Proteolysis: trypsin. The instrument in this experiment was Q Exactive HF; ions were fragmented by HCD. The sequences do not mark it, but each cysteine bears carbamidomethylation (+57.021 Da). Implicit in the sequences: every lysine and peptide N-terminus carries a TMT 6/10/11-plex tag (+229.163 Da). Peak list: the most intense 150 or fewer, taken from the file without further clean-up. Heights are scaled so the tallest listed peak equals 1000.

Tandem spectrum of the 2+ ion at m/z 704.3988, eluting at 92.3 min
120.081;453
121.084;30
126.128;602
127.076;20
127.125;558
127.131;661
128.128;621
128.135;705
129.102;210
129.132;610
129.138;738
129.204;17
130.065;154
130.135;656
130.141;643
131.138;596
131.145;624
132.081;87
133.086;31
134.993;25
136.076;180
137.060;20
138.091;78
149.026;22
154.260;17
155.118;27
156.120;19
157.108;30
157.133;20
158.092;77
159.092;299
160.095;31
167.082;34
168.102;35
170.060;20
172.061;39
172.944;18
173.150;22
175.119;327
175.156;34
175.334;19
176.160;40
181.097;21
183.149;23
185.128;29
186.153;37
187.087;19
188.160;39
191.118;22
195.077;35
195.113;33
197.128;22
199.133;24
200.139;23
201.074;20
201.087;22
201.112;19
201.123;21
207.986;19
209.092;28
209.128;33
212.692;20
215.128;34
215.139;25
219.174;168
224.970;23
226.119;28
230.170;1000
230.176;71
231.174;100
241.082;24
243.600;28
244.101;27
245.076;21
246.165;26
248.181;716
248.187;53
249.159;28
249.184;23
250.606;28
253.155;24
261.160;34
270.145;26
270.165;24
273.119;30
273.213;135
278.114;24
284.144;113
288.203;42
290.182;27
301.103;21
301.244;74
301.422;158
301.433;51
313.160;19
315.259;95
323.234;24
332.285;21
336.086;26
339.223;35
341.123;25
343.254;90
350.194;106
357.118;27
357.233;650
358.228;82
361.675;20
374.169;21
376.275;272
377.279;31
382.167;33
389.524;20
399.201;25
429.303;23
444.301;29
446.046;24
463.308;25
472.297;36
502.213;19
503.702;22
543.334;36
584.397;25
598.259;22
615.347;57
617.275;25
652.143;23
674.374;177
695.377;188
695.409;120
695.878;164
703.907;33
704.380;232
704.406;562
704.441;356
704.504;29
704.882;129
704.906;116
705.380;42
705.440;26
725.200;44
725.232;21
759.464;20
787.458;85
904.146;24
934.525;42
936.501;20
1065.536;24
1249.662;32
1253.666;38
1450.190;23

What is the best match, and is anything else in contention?
LEAMLFALDR (99%)

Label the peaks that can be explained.
m/z 175.119: y1 +R
m/z 936.501: y8
m/z 1065.536: y9 +E
m/z 343.254: b1 +L
m/z 472.297: b2 +E
m/z 543.334: b3 +A
m/z 674.374: b4 +M
m/z 787.458: b5 +L
m/z 934.525: b6 +F
m/z 157.108: y1-18
m/z 158.092: y1-17
m/z 273.119: y2-17
m/z 315.259: a1
m/z 444.301: a2
m/z 759.464: a5
m/z 120.081: imm(F)
m/z 230.170: cleaved tag
m/z 126.128: reporter
m/z 127.125: reporter
m/z 127.131: reporter
m/z 128.128: reporter
m/z 128.135: reporter
m/z 129.132: reporter
m/z 129.138: reporter
m/z 130.135: reporter
m/z 130.141: reporter
m/z 131.138: reporter
m/z 131.145: reporter
m/z 121.084: imm(F) 13C
m/z 231.174: cleaved tag 13C

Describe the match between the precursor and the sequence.
Calc. m/z 704.3970, error +2.5 ppm.

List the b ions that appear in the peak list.
b1, b2, b3, b4, b5 and b6.

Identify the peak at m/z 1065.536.
The annotation at m/z 1065.536 is y9, which stands for the last 9 residues (EAMLFALDR), charge 1+.

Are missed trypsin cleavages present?
No.